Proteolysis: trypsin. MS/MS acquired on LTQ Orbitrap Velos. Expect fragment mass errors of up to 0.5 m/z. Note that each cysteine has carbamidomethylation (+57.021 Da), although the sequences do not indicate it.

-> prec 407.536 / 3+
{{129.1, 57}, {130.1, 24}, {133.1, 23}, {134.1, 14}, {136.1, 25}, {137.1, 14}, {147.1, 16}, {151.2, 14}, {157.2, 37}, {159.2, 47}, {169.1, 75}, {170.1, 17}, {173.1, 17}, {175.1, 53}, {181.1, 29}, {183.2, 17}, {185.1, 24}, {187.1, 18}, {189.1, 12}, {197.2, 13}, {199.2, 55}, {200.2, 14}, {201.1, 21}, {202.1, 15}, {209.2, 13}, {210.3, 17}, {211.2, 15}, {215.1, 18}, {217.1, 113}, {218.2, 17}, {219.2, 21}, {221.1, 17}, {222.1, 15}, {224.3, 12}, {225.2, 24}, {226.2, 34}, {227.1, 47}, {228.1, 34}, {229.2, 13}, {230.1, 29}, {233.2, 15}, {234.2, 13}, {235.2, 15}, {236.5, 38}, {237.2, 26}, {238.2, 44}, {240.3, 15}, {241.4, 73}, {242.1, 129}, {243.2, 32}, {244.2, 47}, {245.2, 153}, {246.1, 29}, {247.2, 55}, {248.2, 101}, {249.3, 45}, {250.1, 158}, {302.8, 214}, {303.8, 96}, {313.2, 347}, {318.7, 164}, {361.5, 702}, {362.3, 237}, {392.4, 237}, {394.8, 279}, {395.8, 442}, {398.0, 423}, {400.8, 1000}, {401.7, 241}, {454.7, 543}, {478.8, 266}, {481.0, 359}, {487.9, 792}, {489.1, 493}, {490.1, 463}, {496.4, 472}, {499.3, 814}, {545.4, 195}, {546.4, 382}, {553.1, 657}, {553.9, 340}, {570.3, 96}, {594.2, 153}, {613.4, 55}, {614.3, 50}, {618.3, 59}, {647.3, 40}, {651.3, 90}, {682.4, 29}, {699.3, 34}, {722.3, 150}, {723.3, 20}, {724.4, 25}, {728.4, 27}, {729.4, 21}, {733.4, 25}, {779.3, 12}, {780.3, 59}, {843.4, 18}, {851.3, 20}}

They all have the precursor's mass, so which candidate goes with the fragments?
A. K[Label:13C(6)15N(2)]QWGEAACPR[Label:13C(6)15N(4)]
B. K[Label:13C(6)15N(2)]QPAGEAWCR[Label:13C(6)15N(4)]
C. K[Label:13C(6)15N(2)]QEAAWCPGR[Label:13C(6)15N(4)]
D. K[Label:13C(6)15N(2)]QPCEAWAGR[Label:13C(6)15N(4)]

Chosen: D (K[Label:13C(6)15N(2)]QPCEAWAGR[Label:13C(6)15N(4)]). Matched b and y fragment ions: 7 for A, 10 for B, 12 for C and 17 for D.

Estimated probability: 99%
Assignments: 185.1 [y1] | 242.1 [y2] | 313.2 [y3] | 499.3 [y4] | 250.1 [y4 2+] | 570.3 [y5] | 699.3 [y6] | 478.8 [y8 2+] | 651.3 [b5] | 722.3 [b6] | 361.5 [b6 2+] | 454.7 [b7 2+] | 247.2 [b2-H2O] | 248.2 [b2-NH3] | 159.2 [Imm-W] | 723.3 [b6 13C]